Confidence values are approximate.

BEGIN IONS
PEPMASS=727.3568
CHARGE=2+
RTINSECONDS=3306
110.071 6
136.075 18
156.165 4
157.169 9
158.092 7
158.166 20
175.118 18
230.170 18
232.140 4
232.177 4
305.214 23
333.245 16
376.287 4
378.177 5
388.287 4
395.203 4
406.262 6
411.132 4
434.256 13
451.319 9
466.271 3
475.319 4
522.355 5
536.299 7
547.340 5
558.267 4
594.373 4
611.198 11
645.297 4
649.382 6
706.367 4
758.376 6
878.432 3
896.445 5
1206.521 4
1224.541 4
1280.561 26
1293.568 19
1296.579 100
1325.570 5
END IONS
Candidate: (tmtpro)-GSSLC(cam)SYYGR [99%]
Mods: a TMTpro tag on the N-terminus and carbamidomethylation on C5; Calculated monoisotopic mass: 1452.6992 Da; Bond coverage: 7 of 9; Organism: Mus musculus; Order taken from the database: G1-S3
Fragment annotation: 305.214 [cleaved tag], 175.118 [y1+], 136.075 [immonium Y], 158.092 [y1-NH3+], 536.299 [b3+], 649.382 [b4+], 378.177 [y3-NH3+], 896.445 [b6+], 645.297 [y5+], 558.267 [y4+], 232.140 [y2+], 395.203 [y3+], 878.432 [b6-H2O+]

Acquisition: The sample was prepared from Mus musculus. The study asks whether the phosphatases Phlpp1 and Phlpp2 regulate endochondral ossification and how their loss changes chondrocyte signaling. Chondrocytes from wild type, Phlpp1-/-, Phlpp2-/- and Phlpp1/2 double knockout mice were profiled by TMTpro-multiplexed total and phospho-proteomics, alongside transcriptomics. Experimental condition: material: chondrocytes; extract: total protein (unenriched); fraction: 03. The peptides result from digestion with trypsin. The measurements were made on Orbitrap Fusion Lumos.